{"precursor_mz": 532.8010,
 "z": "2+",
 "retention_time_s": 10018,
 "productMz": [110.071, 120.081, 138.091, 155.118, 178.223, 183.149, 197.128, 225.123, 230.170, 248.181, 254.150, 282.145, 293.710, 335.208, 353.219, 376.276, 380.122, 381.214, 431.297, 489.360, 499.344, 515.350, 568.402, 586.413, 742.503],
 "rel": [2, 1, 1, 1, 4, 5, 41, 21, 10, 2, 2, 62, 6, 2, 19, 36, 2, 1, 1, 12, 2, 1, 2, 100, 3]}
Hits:
#1 [+42.0106]-S[+79.9663]IGVPIK[+229.1629] (99%)
Chemical formula: C43[13C]4H83N9[15N]O15P; Error: -0.7 ppm; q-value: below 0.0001; Precursor neutral mass: 1063.587 Da; Order not shown by the fragments: S1-I2
Annotation:
m/z 197.128: internal VP
m/z 225.123: b2-H3PO4
m/z 230.170: cleaved tag
m/z 254.150: internal GVP
m/z 282.145: b3-H3PO4
m/z 376.276: y1
m/z 380.122: b3
m/z 381.214: b4-H3PO4
m/z 489.360: y2
m/z 568.402: y3-H2O
m/z 586.413: y3
m/z 742.503: y5

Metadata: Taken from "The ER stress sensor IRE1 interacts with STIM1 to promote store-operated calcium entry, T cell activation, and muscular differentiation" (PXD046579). The sample was obtained from Mus musculus. Sample conditions: strain: mouse embryonic fibroblasts; material: cells; medium: 25 mM glucose medium; extract: Fe-NTA phosphopeptide enrichment; mixed genotypes: IRE1 knockout and IRE1 knockout with IRE1-HA re-expression. Enzyme used for proteolysis: trypsin. Fragmentation by HCD; spectra measured on Orbitrap Fusion Lumos.